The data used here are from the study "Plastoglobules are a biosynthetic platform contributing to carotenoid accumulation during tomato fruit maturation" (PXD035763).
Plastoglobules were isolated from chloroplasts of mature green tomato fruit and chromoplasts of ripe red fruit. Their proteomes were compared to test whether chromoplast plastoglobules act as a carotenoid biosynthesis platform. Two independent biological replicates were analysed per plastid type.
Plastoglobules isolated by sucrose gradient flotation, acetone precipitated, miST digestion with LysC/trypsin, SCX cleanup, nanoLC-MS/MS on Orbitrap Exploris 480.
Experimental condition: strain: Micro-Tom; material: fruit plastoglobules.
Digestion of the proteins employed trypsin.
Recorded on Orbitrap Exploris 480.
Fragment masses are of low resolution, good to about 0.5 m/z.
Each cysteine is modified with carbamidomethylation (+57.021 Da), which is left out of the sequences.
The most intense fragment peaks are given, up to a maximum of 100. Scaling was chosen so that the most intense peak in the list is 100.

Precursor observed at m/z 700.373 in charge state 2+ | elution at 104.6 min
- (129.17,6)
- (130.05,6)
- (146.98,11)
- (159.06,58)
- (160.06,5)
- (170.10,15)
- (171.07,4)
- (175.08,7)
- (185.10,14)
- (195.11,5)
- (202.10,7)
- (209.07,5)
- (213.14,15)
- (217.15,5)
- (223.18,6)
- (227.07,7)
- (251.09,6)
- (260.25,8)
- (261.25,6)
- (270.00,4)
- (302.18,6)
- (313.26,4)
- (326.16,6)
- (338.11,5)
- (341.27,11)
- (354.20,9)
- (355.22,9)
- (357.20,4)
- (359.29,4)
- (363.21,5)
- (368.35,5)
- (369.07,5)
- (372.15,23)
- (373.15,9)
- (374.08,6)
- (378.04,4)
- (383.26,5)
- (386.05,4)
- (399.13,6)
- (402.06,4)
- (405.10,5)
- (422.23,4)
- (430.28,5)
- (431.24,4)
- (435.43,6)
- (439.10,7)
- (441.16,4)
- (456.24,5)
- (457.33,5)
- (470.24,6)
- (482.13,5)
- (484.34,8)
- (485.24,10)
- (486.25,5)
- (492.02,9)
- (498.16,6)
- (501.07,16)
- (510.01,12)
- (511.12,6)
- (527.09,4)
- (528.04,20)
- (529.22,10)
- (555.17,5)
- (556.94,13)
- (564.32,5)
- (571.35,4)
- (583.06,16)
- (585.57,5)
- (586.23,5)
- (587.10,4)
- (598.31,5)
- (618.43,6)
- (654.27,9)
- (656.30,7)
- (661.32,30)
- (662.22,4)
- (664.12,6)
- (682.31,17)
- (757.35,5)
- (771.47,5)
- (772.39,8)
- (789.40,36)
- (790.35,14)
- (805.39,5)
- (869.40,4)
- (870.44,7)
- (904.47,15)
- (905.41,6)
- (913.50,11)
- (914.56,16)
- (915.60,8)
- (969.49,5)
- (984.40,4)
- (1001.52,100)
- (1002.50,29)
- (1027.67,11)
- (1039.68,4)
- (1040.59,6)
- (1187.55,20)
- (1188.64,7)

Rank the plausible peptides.
VIWPDQPEFIR, 99%

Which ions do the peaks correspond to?
* 175.08 = y1
* 564.32 = y4
* 661.32 = y5
* 789.40 = y6
* 904.47 = y7
* 1001.52 = y8
* 1187.55 = y9
* 213.14 = b2
* 399.13 = b3
* 771.47 = y6-H2O
* 772.39 = y6-NH3
* 195.11 = b2-H2O
* 185.10 = a2
* 159.06 = imm. W
* 662.22 = y5 M+1
* 790.35 = y6 M+1
* 905.41 = y7 M+1
* 1002.50 = y8 M+1
* 1188.64 = y9 M+1

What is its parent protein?
Serine aminopeptidase S33 domain-containing protein (A0A3Q7EMS3), residues 363 to 373.

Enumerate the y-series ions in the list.
y1, y4, y5, y6, y7, y8 and y9.